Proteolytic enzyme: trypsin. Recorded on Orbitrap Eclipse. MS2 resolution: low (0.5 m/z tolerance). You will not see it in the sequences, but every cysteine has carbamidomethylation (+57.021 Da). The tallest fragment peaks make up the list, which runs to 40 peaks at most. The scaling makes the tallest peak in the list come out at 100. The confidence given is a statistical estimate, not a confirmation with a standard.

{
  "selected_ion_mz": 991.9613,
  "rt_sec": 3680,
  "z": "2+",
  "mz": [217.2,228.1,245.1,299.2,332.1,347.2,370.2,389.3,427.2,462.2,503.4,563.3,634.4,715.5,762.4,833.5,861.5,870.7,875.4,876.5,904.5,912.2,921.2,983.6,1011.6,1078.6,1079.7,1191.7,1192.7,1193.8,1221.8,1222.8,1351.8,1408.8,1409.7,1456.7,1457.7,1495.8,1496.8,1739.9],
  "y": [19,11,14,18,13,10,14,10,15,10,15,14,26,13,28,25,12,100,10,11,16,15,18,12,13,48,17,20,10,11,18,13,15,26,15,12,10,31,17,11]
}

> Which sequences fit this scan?
AATPFSGCLSSAAGAATDAEK (confident)

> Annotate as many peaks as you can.
870.7 y18++
1078.6 y12
1495.8 y16
762.4 y8
1408.8 y15
634.4 y6
833.5 y9
1191.7 y13
1221.8 b13
921.2 y19++
1496.8 y16 isotope
904.5 y10
912.2 y19-H2O++
1409.7 y15 isotope
1351.8 y14
563.3 y5
1222.8 b13 isotope
861.5 y18-H2O++
1739.9 y18
462.2 y4
1192.7 y13 isotope
347.2 y3

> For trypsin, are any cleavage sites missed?
Missed cleavages: none.